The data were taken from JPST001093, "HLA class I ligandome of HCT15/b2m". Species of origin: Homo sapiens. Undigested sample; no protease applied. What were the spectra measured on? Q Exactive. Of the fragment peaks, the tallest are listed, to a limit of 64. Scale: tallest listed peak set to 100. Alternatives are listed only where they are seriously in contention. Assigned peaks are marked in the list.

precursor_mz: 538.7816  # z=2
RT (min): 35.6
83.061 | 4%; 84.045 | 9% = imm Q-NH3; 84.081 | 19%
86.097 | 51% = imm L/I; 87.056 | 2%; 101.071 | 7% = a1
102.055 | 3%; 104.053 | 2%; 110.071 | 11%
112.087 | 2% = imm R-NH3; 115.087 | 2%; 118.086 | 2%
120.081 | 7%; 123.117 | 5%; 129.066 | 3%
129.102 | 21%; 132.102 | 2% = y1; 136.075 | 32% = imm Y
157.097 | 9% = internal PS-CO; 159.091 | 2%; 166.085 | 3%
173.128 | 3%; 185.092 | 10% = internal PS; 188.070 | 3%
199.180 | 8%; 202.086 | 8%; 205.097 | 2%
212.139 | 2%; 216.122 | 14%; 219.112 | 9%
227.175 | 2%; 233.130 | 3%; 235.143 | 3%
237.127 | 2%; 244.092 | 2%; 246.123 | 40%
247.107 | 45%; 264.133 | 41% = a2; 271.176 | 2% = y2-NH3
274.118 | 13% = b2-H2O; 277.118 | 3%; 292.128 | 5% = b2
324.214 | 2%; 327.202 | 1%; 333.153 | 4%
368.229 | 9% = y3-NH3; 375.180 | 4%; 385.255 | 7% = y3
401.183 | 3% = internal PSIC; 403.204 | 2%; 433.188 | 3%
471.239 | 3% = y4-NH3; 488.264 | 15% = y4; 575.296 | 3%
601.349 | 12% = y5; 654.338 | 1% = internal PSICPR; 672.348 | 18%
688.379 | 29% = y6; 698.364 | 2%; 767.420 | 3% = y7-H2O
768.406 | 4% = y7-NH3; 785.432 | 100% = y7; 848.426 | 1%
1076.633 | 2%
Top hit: QYPSICPRL
Conf.: 99%
Modified residues: none
Theoretical neutral mass: 1075.5485 Da
Share of listed intensity explained: 57%
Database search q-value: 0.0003
From protein: Protein mono-ADP-ribosyltransferase PARP4 (PARP4, Q9UKK3)
Protein positions: 1682-1690
Observed mass: 1075.549 Da
Residues whose order the peaks leave open: Q1-Y2, P7-R8